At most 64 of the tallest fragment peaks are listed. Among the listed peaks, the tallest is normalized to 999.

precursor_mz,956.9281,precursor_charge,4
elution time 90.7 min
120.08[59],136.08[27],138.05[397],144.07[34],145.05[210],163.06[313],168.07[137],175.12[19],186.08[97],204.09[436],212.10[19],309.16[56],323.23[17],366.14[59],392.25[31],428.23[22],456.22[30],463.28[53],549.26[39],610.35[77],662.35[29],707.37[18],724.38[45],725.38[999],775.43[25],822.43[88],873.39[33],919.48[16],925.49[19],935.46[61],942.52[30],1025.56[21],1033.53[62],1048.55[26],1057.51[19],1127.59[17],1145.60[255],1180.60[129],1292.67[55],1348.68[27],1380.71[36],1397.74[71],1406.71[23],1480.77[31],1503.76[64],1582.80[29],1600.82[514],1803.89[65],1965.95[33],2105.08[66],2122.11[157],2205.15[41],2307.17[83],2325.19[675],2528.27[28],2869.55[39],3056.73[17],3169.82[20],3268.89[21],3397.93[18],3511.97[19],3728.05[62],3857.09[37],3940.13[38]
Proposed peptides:
* (tmtpro)-SAFDPPNFPIC(cam)LLGN(HexNAc2Hex8)R: 0.90
Modifications: a TMTpro tag on the N-terminus, carbamidomethylation on C11 and an N-glycan of composition HexNAc2Hex8 on N15 | Chemical formula: C154[13C]7H255N25[15N]2O76S | Monoisotopic mass: 3823.6815 Da | Error: +0.5 ppm | Share of listed intensity explained: 61% | Bond coverage: 9 of 15 | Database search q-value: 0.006 | Observed mass: 3823.683 Da | Order taken from the database: P9-N15
Assigned peaks:
imm(F)	120.08
HexNAc fragment	138.05
HexNAc fragment	144.07
HexNAc-2H2O	168.07
y1	175.12
HexNAc-H2O	186.08
HexNAc	204.09
PN internal	212.10
PPN internal	309.16
HexHexNAc	366.14
b1	392.25
PPNF internal	456.22
b2	463.28
b3	610.35
b4-H2O	707.37
b4	725.38
b5	822.43
b6	919.48
y8-NH3	925.49
y8	942.52
b7	1033.53
b8	1180.60
y12-NH3	1380.71
y12	1397.74
Y0	2122.11
Y1	2325.19
Y2	2528.27

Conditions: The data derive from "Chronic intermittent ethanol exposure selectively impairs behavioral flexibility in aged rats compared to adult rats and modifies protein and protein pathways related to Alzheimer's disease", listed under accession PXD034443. Taxon: Rattus norvegicus. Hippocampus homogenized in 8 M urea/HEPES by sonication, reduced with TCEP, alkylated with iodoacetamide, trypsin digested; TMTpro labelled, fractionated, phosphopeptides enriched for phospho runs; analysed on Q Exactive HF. The digest was prepared with trypsin. Run on Q Exactive HF.